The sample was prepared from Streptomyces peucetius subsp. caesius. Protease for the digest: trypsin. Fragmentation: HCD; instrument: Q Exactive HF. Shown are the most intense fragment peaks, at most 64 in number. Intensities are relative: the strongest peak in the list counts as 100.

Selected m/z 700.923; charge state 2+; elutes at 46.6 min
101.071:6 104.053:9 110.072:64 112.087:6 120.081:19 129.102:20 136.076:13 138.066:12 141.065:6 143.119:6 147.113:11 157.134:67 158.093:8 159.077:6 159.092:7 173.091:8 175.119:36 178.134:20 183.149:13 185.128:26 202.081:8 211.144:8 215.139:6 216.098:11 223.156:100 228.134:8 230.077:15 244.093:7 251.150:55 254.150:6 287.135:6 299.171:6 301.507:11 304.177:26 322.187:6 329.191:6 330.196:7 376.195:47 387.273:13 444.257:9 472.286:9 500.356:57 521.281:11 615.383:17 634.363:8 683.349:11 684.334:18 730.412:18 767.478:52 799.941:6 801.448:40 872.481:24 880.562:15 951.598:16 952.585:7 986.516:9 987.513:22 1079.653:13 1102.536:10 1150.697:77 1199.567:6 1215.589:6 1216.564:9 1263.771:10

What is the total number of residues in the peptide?
13 residues.

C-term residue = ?
It is arginine (R).

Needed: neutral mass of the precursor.
The expression (m/z − 1.00728) × 2 evaluates to 1399.831 Da.

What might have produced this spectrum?
HIAQALPLLPTAR, 0.99

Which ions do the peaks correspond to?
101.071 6 Q immonium
104.053 9 ?
110.072 64 H immonium
112.087 6 R-NH3 immonium
120.081 19 ?
129.102 20 ?
136.076 13 ?
138.066 12 ?
141.065 6 ?
143.119 6 ?
147.113 11 ?
157.134 67 int IA-CO
158.093 8 y(1)-NH3
159.077 6 ?
159.092 7 ?
173.091 8 int TA
175.119 36 y(1)
178.134 20 ?
183.149 13 int LP-CO
185.128 26 int IA
202.081 8 ?
211.144 8 int LP
215.139 6 ?
216.098 11 ?
223.156 100 a(2)
228.134 8 ?
230.077 15 ?
244.093 7 ?
251.150 55 b(2)
254.150 6 ?
287.135 6 ?
299.171 6 ?
301.507 11 ?
304.177 26 b(3)-H2O
322.187 6 b(3)
329.191 6 y(3)-H2O
330.196 7 ?
376.195 47 ?
387.273 13 ?
444.257 9 y(4)
472.286 9 ?
500.356 57 ?
521.281 11 b(5)
615.383 17 ?
634.363 8 b(6)
683.349 11 ?
684.334 18 ?
730.412 18 ?
767.478 52 y(7)
799.941 6 ?
801.448 40 ?
872.481 24 ?
880.562 15 y(8)
951.598 16 y(9)
952.585 7 ?
986.516 9 ?
987.513 22 ?
1079.653 13 y(10)
1102.536 10 ?
1150.697 77 y(11)
1199.567 6 ?
1215.589 6 ?
1216.564 9 ?
1263.771 10 y(12)

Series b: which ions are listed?
b2, b3, b5 and b6.